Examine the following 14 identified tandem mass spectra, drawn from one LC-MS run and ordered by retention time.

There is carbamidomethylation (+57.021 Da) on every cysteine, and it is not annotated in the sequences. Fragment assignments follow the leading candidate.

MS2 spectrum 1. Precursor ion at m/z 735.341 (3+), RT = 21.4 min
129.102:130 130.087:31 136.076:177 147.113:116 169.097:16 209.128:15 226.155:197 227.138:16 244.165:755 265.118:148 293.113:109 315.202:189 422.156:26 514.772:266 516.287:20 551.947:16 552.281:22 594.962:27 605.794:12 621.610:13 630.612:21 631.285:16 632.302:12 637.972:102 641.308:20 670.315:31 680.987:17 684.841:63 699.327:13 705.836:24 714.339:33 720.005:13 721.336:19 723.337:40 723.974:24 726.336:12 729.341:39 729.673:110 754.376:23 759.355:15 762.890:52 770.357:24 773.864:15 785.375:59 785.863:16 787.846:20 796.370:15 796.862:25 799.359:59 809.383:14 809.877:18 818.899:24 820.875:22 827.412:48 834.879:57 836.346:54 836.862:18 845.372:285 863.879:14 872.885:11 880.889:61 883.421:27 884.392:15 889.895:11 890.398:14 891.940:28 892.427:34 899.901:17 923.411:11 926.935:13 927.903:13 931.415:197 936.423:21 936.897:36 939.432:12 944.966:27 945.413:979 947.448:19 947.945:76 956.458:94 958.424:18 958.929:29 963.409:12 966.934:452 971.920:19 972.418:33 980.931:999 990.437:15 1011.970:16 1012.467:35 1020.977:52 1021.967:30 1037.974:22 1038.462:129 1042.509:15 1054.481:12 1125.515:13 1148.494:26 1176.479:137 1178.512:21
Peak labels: 147.11 y1, 244.17 y2, 315.20 y3, 759.36 y7, 514.77 y9++, 684.84 y12++, 762.89 y13++, 827.41 y14++, 891.94 y15++, 594.96 y15+++, 956.46 y16++, 637.97 y16+++, 1020.98 y17++, 680.99 y17+++, 293.11 b2, 422.16 b3, 836.35 b6, 1176.48 b9, 723.34 b11++, 845.37 b13++, 880.89 b14++, 945.41 b15++, 980.93 b16++, 129.10 y1-H2O, 130.09 y1-NH3, 226.16 y2-H2O, 227.14 y2-NH3, 754.38 y13-NH3++, 818.90 y14-NH3++, 883.42 y15-NH3++, 947.45 y16-H2O++, 947.95 y16-NH3++, 1011.97 y17-H2O++, 1012.47 y17-NH3++, 836.86 b13-NH3++, 936.90 b15-NH3++, 971.92 b16-H2O++, 972.42 b16-NH3++, 265.12 a2, 729.34 precursor-H2O+++, 729.67 precursor-NH3+++, 169.10 internal AP, 136.08 immonium Y
Ranked matches:
#1 YEEEERPNEIREDAEAPK	99%
Observed mass: 2203.001 Da

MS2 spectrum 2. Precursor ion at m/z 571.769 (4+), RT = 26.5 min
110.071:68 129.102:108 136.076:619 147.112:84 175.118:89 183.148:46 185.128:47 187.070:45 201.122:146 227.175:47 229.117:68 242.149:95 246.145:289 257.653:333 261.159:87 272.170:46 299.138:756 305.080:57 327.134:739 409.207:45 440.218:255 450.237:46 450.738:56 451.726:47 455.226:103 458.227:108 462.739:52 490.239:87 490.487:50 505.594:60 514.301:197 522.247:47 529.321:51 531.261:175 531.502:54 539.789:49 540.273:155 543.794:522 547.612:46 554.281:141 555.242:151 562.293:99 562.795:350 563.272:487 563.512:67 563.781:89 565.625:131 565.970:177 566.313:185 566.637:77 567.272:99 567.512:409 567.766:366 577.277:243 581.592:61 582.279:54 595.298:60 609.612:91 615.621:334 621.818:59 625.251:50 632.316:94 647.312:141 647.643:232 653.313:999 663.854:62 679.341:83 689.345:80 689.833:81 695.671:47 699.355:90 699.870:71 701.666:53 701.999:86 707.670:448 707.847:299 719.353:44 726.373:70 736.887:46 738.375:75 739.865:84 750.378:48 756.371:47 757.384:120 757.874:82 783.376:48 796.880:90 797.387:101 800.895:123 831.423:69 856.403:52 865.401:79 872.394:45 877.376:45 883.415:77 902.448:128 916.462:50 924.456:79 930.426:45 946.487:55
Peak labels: 175.12 y1, 514.30 y4, 257.65 y4++, 738.38 y6, 924.46 y7, 462.74 y7++, 531.26 y8++, 632.32 y10++, 689.35 y11++, 739.87 y12++, 796.88 y13++, 865.40 y14++, 577.28 y14+++, 615.62 y15+++, 653.31 y16+++, 490.24 y16++++, 707.67 y17+++, 327.13 b2, 440.22 b3, 555.24 b4, 856.40 y14-H2O++, 877.38 b14-NH3++, 299.14 a2, 567.27 precursor-H2O++++, 567.51 precursor-NH3++++, 201.12 internal ID-CO, 229.12 internal ID, 110.07 immonium H, 136.08 immonium Y, 490.49 y16++++ iso1, 567.77 precursor-NH3++++ iso1, 797.39 y13++ iso1
Ranked matches:
#1 YYIDHNTNTTHWSHPLER	99%
Observed mass: 2283.047 Da

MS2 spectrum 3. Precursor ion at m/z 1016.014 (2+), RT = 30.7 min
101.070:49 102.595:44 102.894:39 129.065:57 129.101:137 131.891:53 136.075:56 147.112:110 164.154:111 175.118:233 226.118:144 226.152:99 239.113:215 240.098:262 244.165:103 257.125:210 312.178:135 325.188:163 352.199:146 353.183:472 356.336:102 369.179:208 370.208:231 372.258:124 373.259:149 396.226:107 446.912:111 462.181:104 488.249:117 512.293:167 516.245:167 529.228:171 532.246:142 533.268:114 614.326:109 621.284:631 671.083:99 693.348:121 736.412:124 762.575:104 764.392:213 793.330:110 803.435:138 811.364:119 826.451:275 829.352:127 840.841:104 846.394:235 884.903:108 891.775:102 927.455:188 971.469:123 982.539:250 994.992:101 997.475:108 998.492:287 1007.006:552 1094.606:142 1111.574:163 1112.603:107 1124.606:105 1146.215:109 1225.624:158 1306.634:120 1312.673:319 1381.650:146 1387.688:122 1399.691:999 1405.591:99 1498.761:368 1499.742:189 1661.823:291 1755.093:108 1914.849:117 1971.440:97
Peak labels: 175.12 y1, 312.18 y2, 512.29 y4, 826.45 y7, 982.54 y9, 1111.57 y10, 1225.62 y11, 1312.67 y12, 1399.69 y13, 1498.76 y14, 1661.82 y15, 257.13 b2, 370.21 b3, 533.27 b4, 239.11 b2-H2O, 240.10 b2-NH3, 352.20 b3-H2O, 353.18 b3-NH3, 516.25 b4-NH3, 614.33 b5-H2O, 101.07 a1, 1007.01 precursor-H2O++, 136.08 immonium Y
Ranked matches:
#1 QQLYVSSNEGVSQVSLHR	99%
Observed mass: 2030.013 Da

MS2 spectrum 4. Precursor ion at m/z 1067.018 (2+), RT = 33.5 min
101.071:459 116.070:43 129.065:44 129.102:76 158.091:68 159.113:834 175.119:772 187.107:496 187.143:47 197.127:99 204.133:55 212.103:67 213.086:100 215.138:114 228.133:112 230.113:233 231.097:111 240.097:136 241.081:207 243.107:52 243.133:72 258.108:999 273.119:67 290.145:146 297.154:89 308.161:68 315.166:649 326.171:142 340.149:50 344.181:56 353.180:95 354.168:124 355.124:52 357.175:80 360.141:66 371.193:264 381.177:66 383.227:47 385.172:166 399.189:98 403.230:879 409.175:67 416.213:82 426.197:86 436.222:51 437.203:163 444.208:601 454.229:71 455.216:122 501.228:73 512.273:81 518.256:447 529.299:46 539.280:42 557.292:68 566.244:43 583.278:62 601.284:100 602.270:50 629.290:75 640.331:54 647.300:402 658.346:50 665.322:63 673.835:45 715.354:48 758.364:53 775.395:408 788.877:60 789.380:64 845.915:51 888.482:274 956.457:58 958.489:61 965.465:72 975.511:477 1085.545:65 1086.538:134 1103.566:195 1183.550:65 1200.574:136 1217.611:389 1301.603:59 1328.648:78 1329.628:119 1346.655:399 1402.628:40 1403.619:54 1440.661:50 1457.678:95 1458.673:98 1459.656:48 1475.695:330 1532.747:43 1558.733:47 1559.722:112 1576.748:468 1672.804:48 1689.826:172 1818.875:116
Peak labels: 175.12 y1, 290.15 y2, 403.23 y3, 518.26 y4, 647.30 y5, 775.40 y6, 888.48 y7, 975.51 y8, 1103.57 y9, 1217.61 y10, 1346.66 y11, 673.84 y11++, 1475.70 y12, 1576.75 y13, 788.88 y13++, 1689.83 y14, 1818.88 y15, 187.11 b2, 315.17 b3, 444.21 b4, 557.29 b5, 658.35 b6, 158.09 y1-NH3, 273.12 y2-NH3, 501.23 y4-NH3, 629.29 y5-H2O, 758.36 y6-NH3, 958.49 y8-NH3, 1086.54 y9-NH3, 1200.57 y10-NH3, 1328.65 y11-H2O, 1329.63 y11-NH3, 665.32 y11-NH3++, 1457.68 y12-H2O, 1458.67 y12-NH3, 1558.73 y13-H2O, 1559.72 y13-NH3, 1672.80 y14-NH3, 297.15 b3-H2O, 426.20 b4-H2O, 539.28 b5-H2O, 640.33 b6-H2O, 159.11 a2, 416.21 a4, 529.30 a5, 187.14 internal LT-CO, 197.13 internal LT-H2O, 213.09 internal TE-H2O, 215.14 internal LT, 228.13 internal VQ, 230.11 internal QE-CO, 231.10 internal TE, 240.10 internal QE-H2O, 243.11 internal NQ, 243.13 internal EL, 258.11 internal QE, 326.17 internal ELT-H2O, 344.18 internal ELT, 353.18 internal QEL-H2O, 357.18 internal VQE, 360.14 internal TEE, 371.19 internal QEL, 101.07 immonium Q, 789.38 y13++ iso1
Ranked matches:
#1 SVQELTEENQSLKEDLDR	99%
Observed mass: 2132.021 Da

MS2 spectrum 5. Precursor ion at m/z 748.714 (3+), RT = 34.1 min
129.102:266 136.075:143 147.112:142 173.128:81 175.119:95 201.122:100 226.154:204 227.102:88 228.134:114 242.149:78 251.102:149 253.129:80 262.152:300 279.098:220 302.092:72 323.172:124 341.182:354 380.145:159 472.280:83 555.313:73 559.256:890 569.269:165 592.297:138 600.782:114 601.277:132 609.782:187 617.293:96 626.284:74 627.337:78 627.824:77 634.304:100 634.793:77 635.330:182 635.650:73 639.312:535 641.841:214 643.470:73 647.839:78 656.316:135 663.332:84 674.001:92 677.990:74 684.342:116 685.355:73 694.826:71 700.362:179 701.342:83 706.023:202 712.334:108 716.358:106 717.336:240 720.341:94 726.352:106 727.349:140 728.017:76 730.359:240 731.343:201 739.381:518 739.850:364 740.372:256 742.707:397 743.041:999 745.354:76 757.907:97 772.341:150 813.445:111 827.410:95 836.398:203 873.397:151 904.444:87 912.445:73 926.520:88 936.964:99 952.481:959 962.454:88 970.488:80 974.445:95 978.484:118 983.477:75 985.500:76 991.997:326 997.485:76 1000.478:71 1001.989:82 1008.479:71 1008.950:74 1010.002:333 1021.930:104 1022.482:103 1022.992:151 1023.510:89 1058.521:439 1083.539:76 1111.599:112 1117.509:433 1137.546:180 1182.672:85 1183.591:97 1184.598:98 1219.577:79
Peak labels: 175.12 y1, 262.15 y2, 555.31 y9++, 757.91 y12++, 952.48 y15++, 1010.00 y16++, 1058.52 y17++, 226.15 b2, 341.18 b3, 992.00 b16++, 323.17 b3-H2O, 712.33 b6-H2O, 983.48 b16-NH3++, 742.71 precursor-H2O+++, 743.04 precursor-NH3+++, 380.15 internal YES, 136.08 immonium Y
Ranked matches:
#1 KPDPYELYEKSRAIYESR	90%
Observed mass: 2243.120 Da

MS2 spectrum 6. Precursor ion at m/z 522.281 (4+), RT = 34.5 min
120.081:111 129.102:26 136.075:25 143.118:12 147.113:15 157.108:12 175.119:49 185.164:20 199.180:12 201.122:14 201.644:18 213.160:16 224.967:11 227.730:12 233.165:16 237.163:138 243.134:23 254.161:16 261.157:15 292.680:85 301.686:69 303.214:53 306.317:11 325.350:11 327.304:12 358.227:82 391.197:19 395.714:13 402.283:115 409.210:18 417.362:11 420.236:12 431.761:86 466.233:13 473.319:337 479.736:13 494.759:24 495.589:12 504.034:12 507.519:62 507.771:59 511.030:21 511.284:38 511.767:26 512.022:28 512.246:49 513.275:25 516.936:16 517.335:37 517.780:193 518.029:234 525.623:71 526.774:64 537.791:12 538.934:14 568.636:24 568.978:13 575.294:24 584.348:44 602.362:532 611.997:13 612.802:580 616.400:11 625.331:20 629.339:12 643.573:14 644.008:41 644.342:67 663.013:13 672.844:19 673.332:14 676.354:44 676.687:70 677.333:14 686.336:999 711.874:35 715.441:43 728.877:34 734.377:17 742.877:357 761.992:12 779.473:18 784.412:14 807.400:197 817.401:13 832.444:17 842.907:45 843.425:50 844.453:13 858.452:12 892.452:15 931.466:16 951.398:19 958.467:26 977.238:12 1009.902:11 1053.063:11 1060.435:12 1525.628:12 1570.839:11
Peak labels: 175.12 y1, 303.21 y2, 402.28 y3, 201.64 y3++, 473.32 y4, 237.16 y4++, 602.36 y5, 301.69 y5++, 715.44 y6, 358.23 y6++, 431.76 y7++, 517.78 y9++, 575.29 y10++, 525.62 y14+++, 568.64 y15+++, 644.01 y17+++, 254.16 b2, 512.25 b4, 625.33 b5, 526.77 b9++, 612.80 b11++, 686.34 b12++, 742.88 b13++, 495.59 b13+++, 807.40 b14++, 892.45 b16++, 157.11 y1-H2O, 584.35 y5-H2O, 292.68 y5-H2O++, 677.33 b12-H2O++, 518.03 precursor-NH3++++, 233.17 internal FL-CO, 243.13 internal EL, 261.16 internal FL, 120.08 immonium F, 644.34 y17+++ iso1
Ranked matches:
#1 RPEELGRVDGDFLEAVKR	99%
Observed mass: 2085.095 Da

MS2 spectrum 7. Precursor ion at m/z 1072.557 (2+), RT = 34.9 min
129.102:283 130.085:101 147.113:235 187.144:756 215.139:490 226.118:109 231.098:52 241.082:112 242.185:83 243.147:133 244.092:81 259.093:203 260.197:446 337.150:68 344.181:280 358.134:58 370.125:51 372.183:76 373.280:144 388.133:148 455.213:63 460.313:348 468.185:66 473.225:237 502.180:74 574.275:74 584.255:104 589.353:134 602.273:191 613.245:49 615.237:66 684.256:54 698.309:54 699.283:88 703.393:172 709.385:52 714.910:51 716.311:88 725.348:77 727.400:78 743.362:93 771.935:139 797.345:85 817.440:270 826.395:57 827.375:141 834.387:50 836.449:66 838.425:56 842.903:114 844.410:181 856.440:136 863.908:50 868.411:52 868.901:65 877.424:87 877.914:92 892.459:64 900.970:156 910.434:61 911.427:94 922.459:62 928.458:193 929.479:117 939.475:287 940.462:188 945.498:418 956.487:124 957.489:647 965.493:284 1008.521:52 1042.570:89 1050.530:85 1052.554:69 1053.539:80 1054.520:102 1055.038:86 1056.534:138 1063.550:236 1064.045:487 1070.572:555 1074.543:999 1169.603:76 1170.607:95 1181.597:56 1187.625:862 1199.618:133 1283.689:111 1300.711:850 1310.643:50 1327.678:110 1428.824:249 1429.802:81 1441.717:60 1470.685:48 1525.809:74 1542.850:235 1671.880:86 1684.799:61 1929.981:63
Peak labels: 147.11 y1, 260.20 y2, 373.28 y3, 460.31 y4, 589.35 y5, 703.39 y6, 817.44 y7, 945.50 y8, 1074.54 y9, 1187.63 y10, 1300.71 y11, 714.91 y12++, 1542.85 y13, 771.94 y13++, 1671.88 y14, 836.45 y14++, 900.97 y15++, 1929.98 y16, 965.49 y16++, 215.14 b2, 344.18 b3, 473.23 b4, 602.27 b5, 716.31 b6, 844.41 b7, 957.49 b8, 1070.57 b9, 1199.62 b10, 1327.68 b11, 1441.72 b12, 1684.80 b14, 842.90 b14++, 129.10 y1-H2O, 130.09 y1-NH3, 242.19 y2-H2O, 1056.53 y9-H2O, 1170.61 y10-NH3, 1283.69 y11-NH3, 1525.81 y13-NH3, 892.46 y15-NH3++, 956.49 y16-H2O++, 455.21 b4-H2O, 584.26 b5-H2O, 699.28 b6-NH3, 826.40 b7-H2O, 827.38 b7-NH3, 939.48 b8-H2O, 940.46 b8-NH3, 1052.55 b9-H2O, 1053.54 b9-NH3, 1181.60 b10-H2O, 1310.64 b11-NH3, 834.39 b14-NH3++, 877.42 b15-H2O++, 877.91 b15-NH3++, 187.14 a2, 574.28 a5, 1063.55 precursor-H2O++, 1064.05 precursor-NH3++, 231.10 internal EE-CO, 241.08 internal EE-H2O, 243.15 internal NK, 244.09 internal EN, 259.09 internal EE, 358.13 internal NNE, 370.13 internal EEE-H2O, 388.13 internal EEE, 502.18 internal EEEN
Ranked matches:
#1 TIEEENKLIEQNNESLLK	99%
Observed mass: 2143.099 Da

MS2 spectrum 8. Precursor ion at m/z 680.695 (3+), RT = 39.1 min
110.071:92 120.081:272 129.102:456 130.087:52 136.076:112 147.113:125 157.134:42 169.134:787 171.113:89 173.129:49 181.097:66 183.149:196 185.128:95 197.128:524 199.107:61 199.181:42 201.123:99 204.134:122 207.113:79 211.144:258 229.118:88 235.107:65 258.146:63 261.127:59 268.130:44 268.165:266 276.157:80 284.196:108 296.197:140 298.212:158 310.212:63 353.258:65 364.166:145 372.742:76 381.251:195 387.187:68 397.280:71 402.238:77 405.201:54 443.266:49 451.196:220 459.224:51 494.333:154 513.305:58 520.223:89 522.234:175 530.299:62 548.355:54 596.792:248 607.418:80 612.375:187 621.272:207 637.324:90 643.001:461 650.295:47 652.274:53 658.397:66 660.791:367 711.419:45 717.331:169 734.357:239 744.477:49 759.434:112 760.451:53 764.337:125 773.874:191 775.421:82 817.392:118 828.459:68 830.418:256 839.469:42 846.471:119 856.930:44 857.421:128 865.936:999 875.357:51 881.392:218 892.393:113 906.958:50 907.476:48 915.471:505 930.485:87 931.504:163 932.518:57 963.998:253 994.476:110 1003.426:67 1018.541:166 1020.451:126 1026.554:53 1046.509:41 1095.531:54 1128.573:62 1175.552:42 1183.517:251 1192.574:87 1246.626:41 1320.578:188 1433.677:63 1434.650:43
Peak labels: 147.11 y1, 204.13 y2, 364.17 y3, 451.20 y4, 522.23 y5, 650.30 y6, 764.34 y7, 892.39 y8, 1020.45 y9, 1183.52 y10, 1320.58 y11, 660.79 y11++, 717.33 y12++, 773.87 y13++, 830.42 y14++, 865.94 y15++, 915.47 y16++, 964.00 y17++, 643.00 y17+++, 211.14 b2, 310.21 b3, 381.25 b4, 494.33 b5, 607.42 b6, 129.10 y1-H2O, 130.09 y1-NH3, 1003.43 y9-NH3, 652.27 y11-NH3++, 856.93 y15-H2O++, 857.42 y15-NH3++, 906.96 y16-NH3++, 183.15 a2, 353.26 a4, 157.13 internal AL-CO, 169.13 internal PV-CO, 171.11 internal VA, 185.13 internal AL, 197.13 internal PV, 268.17 internal PVA, 284.20 internal VAL, 298.21 internal ALL, 397.28 internal VALL, 110.07 immonium H, 136.08 immonium Y
Ranked matches:
#1 IPVALLIHYQQNQASCGK	99%
Observed mass: 2039.063 Da

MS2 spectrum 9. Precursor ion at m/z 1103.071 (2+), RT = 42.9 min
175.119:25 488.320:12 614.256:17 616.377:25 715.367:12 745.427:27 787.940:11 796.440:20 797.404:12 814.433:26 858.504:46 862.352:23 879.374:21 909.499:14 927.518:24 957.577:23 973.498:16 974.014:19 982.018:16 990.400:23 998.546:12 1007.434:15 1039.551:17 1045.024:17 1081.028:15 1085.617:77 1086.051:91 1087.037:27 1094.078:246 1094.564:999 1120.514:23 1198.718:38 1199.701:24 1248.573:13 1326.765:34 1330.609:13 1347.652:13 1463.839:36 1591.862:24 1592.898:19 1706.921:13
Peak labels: 175.12 y1, 488.32 y4, 616.38 y5, 745.43 y6, 858.50 y7, 957.58 y8, 1085.62 y9, 1198.72 y10, 1326.77 y11, 1463.84 y12, 796.44 y13++, 1706.92 y14, 982.02 y16++, 614.26 b5, 879.37 b7, 1007.43 b8, 1120.51 b9, 1248.57 b10, 1347.65 b11, 787.94 y13-NH3++, 973.50 y16-NH3++, 862.35 b7-NH3, 990.40 b8-NH3, 1330.61 b11-NH3, 1094.08 precursor-H2O++, 1094.56 precursor-NH3++
Ranked matches:
#1 QNQQDQHQIQVLEQSILR	99%
Observed mass: 2204.127 Da

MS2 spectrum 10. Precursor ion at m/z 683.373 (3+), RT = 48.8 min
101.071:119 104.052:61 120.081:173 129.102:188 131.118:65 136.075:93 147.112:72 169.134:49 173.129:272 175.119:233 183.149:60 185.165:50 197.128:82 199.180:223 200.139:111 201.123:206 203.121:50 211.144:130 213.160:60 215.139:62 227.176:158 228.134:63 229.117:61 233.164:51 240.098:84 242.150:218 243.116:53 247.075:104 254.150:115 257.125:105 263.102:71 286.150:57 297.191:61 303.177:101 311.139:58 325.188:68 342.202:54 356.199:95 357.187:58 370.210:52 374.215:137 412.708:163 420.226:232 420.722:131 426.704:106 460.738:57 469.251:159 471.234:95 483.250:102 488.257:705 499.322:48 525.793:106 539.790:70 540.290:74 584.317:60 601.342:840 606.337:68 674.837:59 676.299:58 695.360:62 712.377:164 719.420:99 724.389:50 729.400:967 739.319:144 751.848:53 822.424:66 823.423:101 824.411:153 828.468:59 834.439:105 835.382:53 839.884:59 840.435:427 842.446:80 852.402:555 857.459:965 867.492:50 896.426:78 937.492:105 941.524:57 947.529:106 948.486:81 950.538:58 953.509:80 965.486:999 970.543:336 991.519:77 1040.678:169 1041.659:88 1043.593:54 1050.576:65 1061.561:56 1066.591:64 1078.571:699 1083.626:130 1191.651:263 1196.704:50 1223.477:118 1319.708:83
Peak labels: 175.12 y1, 303.18 y2, 374.22 y3, 488.26 y4, 601.34 y5, 729.40 y6, 857.46 y7, 970.54 y8, 1083.63 y9, 1196.70 y10, 247.08 b2, 739.32 b7, 852.40 b8, 426.70 b8++, 965.49 b9, 483.25 b9++, 1078.57 b10, 539.79 b10++, 1191.65 b11, 1319.71 b12, 724.39 b13++, 937.49 b17++, 286.15 y2-NH3, 357.19 y3-NH3, 471.23 y4-NH3, 584.32 y5-NH3, 712.38 y6-NH3, 840.44 y7-NH3, 420.72 y7-NH3++, 953.51 y8-NH3, 1066.59 y9-NH3, 835.38 b8-NH3, 824.41 a8, 1050.58 a10, 199.18 internal LI-CO, 200.14 internal LN-CO, 201.12 internal DL-CO, 227.18 internal LI, 228.13 internal LN, 229.12 internal DL, 242.15 internal LQ, 257.13 internal QQ, 370.21 internal LQQ, 101.07 immonium Q, 104.05 immonium M, 540.29 b10++ iso1
Ranked matches:
#1 MDLANHGLILLQQLNAQR	99%
Observed mass: 2047.097 Da

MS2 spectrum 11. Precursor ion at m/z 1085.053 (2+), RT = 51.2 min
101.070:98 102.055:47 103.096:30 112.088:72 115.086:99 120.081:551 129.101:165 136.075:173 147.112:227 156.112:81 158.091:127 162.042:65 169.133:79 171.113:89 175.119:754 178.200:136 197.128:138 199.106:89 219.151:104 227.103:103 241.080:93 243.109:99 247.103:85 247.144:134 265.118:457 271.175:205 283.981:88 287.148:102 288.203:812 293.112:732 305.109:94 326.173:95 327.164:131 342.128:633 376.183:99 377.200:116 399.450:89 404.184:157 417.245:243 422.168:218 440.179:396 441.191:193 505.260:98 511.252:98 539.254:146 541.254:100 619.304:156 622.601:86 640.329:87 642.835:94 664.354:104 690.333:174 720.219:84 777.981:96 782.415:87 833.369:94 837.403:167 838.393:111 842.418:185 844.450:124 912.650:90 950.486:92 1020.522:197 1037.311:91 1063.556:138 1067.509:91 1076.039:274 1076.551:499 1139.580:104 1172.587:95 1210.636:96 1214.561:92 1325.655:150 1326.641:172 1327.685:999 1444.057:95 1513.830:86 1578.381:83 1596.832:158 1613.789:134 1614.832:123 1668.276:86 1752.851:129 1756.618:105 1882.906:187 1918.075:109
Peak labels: 175.12 y1, 288.20 y2, 417.25 y3, 844.45 y7, 1327.69 y12, 664.35 y12++, 1020.52 y17++, 293.11 b2, 440.18 b3, 539.25 b4, 842.42 b6, 1325.66 b11, 1752.85 b15, 158.09 y1-NH3, 271.18 y2-NH3, 422.17 b3-H2O, 102.06 a1, 265.12 a2, 511.25 a4, 1076.04 precursor-H2O++, 1076.55 precursor-NH3++, 171.11 internal AV, 219.15 internal FV-CO, 247.14 internal FV, 101.07 immonium Q, 112.09 immonium R-NH3, 120.08 immonium F, 136.08 immonium Y
Ranked matches:
#1 EYFVFRPGSIEQAVEEIR	99%
Observed mass: 2168.091 Da

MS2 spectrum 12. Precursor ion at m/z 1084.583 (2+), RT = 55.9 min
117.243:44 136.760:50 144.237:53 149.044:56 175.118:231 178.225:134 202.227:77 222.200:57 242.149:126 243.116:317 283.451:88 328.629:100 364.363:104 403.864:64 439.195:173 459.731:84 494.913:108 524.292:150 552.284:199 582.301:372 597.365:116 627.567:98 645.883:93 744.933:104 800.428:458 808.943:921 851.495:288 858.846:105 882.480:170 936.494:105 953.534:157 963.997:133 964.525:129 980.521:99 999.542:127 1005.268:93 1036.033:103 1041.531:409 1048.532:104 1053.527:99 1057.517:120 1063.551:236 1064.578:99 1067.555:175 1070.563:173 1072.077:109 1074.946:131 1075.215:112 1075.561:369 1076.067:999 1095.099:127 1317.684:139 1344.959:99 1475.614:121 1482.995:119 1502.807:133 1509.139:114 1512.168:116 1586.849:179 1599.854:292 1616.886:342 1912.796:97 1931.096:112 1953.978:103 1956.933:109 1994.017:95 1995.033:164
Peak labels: 175.12 y1, 582.30 y4, 851.50 y6, 980.52 y7, 1616.89 y13, 808.94 y13++, 882.48 y14++, 964.00 y15++, 999.54 y16++, 242.15 b3, 552.28 b5, 1317.68 b12, 1586.85 b14, 1994.02 b17, 1502.81 y12-NH3, 1599.85 y13-NH3, 800.43 y13-NH3++, 1075.56 precursor-H2O++, 1076.07 precursor-NH3++, 439.20 internal GAYF, 1995.03 b17 iso1
Ranked matches:
#1 IGAYFPPLSLEELRPYFR	90%
Observed mass: 2167.151 Da

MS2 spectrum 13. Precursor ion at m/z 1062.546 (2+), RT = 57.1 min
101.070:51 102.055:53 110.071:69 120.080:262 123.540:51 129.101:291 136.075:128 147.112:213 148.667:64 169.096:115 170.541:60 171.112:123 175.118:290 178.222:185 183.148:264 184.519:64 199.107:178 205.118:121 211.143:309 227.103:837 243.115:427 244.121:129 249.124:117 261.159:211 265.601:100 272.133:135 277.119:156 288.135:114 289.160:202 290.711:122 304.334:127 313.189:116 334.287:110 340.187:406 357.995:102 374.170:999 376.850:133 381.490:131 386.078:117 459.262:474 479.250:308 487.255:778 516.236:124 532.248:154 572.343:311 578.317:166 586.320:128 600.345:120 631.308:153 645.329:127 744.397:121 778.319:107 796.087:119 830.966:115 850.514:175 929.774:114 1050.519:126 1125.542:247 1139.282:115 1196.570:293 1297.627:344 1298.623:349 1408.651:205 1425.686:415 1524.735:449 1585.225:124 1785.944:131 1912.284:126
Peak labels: 175.12 y1, 289.16 y2, 532.25 y4, 631.31 y5, 744.40 y6, 1125.54 y9, 1196.57 y10, 1297.63 y11, 1425.69 y12, 1524.74 y13, 211.14 b2, 340.19 b3, 487.26 b4, 600.35 b5, 272.13 y2-NH3, 1408.65 y12-NH3, 183.15 a2, 459.26 a4, 572.34 a5, 374.17 internal PEF, 586.32 internal PEFIV, 101.07 immonium Q, 102.06 immonium E, 120.08 immonium F, 136.08 immonium Y, 1298.62 y11 iso1
Ranked matches:
#1 LPEFIVQTASYMLVNENR	99%
Observed mass: 2123.077 Da

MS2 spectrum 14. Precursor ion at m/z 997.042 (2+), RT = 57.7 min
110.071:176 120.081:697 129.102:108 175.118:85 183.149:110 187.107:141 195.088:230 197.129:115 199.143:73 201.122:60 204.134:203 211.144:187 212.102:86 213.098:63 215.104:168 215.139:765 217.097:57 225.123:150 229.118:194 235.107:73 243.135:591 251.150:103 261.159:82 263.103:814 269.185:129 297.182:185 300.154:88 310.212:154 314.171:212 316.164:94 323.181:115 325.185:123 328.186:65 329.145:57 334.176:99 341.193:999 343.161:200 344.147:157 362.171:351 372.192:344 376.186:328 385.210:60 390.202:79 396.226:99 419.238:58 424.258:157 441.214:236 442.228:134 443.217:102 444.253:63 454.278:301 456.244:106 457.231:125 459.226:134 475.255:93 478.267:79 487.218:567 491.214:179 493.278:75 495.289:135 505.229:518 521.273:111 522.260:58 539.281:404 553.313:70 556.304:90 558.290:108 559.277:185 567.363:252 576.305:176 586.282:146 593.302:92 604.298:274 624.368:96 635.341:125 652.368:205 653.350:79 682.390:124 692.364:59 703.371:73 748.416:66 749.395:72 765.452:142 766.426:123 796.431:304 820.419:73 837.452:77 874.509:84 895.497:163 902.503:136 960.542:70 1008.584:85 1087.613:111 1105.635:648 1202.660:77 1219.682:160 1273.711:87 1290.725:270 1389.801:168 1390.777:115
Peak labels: 204.13 y2, 341.19 y3, 454.28 y4, 567.36 y5, 682.39 y6, 796.43 y7, 895.50 y8, 1008.58 y9, 1105.64 y10, 1219.68 y11, 1290.73 y12, 1389.80 y13, 243.14 b2, 390.20 b3, 505.23 b4, 604.30 b5, 703.37 b6, 129.10 y1-H2O, 187.11 y2-NH3, 323.18 y3-H2O, 1202.66 y11-NH3, 225.12 b2-H2O, 372.19 b3-H2O, 487.22 b4-H2O, 586.28 b5-H2O, 215.14 a2, 576.31 a5, 183.15 internal PL-CO, 195.09 internal HG, 199.14 internal VV, 201.12 internal DL-CO, 211.14 internal PL, 212.10 internal NP, 215.10 internal DV, 229.12 internal DL, 235.11 internal FD-CO, 251.15 internal IH, 261.16 internal LF, 263.10 internal FD, 310.21 internal PLV, 314.17 internal DVV, 325.19 internal NPL, 329.15 internal VND, 343.16 internal NDL, 362.17 internal FDV, 376.19 internal LFD, 385.21 internal DVVA, 396.23 internal ANPL, 424.26 internal NPLV, 442.23 internal LVND, 456.24 internal NDLI, 475.26 internal LFDV, 539.28 internal PLVND, 652.37 internal PLVNDL, 110.07 immonium H, 120.08 immonium F
Ranked matches:
#1 ELFDVVANPLVNDLIHGK	99%
Observed mass: 1992.069 Da

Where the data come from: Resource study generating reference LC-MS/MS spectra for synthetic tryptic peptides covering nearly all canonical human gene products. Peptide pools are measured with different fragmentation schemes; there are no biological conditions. Sample details: run type: standard. Fragmented by HCD. Material: synthetic peptides.